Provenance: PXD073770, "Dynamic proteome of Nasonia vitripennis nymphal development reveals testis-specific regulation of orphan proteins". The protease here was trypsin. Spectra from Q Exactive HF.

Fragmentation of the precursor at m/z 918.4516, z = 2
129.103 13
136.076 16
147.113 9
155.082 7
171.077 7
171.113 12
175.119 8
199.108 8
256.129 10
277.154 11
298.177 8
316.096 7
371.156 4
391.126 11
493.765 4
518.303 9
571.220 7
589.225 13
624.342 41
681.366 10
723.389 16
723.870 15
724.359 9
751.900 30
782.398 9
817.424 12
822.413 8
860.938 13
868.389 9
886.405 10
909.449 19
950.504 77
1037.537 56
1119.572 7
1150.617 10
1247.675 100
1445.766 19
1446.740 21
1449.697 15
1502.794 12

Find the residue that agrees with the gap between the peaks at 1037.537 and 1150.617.
It works out to 113.080, which fits leucine or isoleucine (L/I) (residue mass 113.084).

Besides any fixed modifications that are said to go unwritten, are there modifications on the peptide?
No modifications to list.

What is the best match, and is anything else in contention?
DSMGPTPLSPATYTNRK
Posterior probability: 0.99
Runners-up: none close

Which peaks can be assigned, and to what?
147.11 y1; 518.30 y4; 681.37 y5; 950.50 y8; 1037.54 y9; 1150.62 y10; 1247.68 y11; 624.34 y11^2+; 1445.77 y13; 723.39 y13^2+; 1502.79 y14; 751.90 y14^2+; 817.42 y15^2+; 860.94 y16^2+; 391.13 b4; 589.23 b6; 886.41 b9; 129.10 y1-H2O; 316.10 b3-H2O; 571.22 b6-H2O; 868.39 b9-H2O; 909.45 parent-H2O^2+; 155.08 int(GP); 171.11 int(PT-CO); 199.11 int(PT); 256.13 int(GPT); 298.18 int(PLS); 136.08 Y immonium

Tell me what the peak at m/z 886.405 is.
For m/z 886.405, the assignment is b9: the first 9 residues (DSMGPTPLS), charge 1+.

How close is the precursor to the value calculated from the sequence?
Calculated m/z: 918.4515; error: +0.2 ppm.